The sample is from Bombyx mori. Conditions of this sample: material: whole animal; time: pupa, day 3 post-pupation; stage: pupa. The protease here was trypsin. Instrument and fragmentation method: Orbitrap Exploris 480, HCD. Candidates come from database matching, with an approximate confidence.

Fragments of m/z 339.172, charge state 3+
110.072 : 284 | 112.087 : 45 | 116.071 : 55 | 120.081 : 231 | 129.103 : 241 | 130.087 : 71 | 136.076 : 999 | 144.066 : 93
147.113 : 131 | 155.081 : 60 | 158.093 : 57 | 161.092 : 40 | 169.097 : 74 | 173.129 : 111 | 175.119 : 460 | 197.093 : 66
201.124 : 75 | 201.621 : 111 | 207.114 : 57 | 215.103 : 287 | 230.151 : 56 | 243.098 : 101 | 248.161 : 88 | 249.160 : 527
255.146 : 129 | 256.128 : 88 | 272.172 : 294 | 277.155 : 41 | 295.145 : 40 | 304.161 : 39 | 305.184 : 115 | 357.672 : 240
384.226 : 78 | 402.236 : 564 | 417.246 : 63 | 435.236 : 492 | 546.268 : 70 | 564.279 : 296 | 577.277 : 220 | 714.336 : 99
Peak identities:
  175.119 y1 +R
  304.161 y2 +E
  417.246 y3 +I
  577.277 y4 +C[Carbamidomethyl]
  714.336 y5 +H
  357.672 y5++
  158.093 y1-NH3
  161.092 a2
  110.072 imm(H)
  112.087 imm(R-NH3)
Putative peptide: TSLHC[Carbamidomethyl]IER
Estimated probability: 99%
Molecular formula: C41H70N14O14S | Theoretical neutral mass: 1014.4917 Da | Explained intensity: 22% | Backbone bonds with an ion: 5 of 7 | Organism: Bombyx mori | Neutral mass: 1014.494 Da | Order not shown by the fragments: T1-L3